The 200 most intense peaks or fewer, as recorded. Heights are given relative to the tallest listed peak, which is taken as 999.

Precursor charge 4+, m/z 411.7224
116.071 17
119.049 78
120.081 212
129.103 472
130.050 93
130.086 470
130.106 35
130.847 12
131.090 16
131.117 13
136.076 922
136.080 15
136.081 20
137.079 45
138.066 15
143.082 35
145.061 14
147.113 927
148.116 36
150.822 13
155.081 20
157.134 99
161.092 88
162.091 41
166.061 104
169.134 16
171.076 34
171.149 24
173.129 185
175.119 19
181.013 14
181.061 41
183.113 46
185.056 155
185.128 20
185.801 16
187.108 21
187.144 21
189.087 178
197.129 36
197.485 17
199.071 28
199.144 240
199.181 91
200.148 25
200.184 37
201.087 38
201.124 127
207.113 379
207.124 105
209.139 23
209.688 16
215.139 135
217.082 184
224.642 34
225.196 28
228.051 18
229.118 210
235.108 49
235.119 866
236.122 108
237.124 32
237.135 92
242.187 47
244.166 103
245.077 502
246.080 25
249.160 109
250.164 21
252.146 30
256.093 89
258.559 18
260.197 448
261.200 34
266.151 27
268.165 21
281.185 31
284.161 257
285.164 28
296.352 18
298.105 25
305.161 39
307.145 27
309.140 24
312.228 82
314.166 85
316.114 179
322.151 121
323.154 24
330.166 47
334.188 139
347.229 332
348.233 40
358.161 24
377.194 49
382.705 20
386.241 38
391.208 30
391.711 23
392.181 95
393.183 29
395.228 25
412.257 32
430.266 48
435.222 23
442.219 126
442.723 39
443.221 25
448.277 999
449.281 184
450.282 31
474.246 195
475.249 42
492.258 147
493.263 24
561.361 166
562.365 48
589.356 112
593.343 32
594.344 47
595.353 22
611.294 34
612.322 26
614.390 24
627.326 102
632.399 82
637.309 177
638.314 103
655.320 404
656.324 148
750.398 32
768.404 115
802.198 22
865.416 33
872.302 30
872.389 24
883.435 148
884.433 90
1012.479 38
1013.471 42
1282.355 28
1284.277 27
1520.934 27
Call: PHVGTYLDEAITSIK, near certain, 99%
Theoretical neutral mass: 1642.8566 Da
Mass error: +2.3 ppm
Intensity explained: 75%
Cleavages seen: 13 of 14
Precursor neutral mass: 1642.860 Da
Fragment annotation: y1-H2O (129.103) | y1-NH3 (130.086) | y1-H2O isotope (130.106) | y1-NH3 isotope (131.090) | Y immonium (136.076) | Y immonium isotope (137.079) | y1 (147.113) | y1 isotope (148.116) | AI-CO internal (157.134) | TS-CO internal (161.092) | TS-H2O internal (171.076) | SI-CO internal (173.129) | SI-H2O internal (183.113) | AI internal (185.128) | IT-CO internal (187.144) | TS internal (189.087) | IT-H2O internal (197.129) | EA internal (201.087) | SI internal (201.124) | a2 (207.124) | HV-CO internal (209.139) | IT internal (215.139) | DE-CO internal (217.082) | y4^2+ (224.642) | LD internal (229.118) | b2 (235.119) | b2 isotope (236.122) | b2 2nd isotope (237.124) | HV internal (237.135) | y2-H2O (242.187) | DE internal (245.077) | DE internal isotope (246.080) | y2 (260.197) | y2 isotope (261.200) | y5^2+ (281.185) | DEA-H2O internal (298.105) | DEA internal (316.114) | b3 (334.188) | y3 (347.229) | y3 isotope (348.233) | LDE internal (358.161) | b4 (391.208) | YLD internal (392.181) | YLD internal isotope (393.183) | y4-H2O (430.266) | GTYL internal (435.222) | b8^2+ (442.219) | b8^2+ isotope (442.723) | b8^2+ 2nd isotope (443.221) | y4 (448.277) | y4 isotope (449.281) | y4 2nd isotope (450.282) | b5-H2O (474.246) | b5-H2O isotope (475.249) | b5 (492.258) | b5 isotope (493.263) | y5 (561.361) | y5 isotope (562.365) | y6-H2O (614.390) | a6 (627.326) | y6 (632.399) | b6-H2O (637.309) | b6-H2O isotope (638.314) | b6 (655.320) | b6 isotope (656.324) | b7-H2O (750.398) | b7 (768.404) | b8-H2O (865.416) | b8 (883.435) | b8 isotope (884.433) | b9 (1012.479)

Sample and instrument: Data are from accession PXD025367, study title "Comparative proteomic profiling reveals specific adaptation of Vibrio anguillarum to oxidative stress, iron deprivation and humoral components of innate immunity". Protease: trypsin. Mass spectrometer Q Exactive, fragmentation HCD.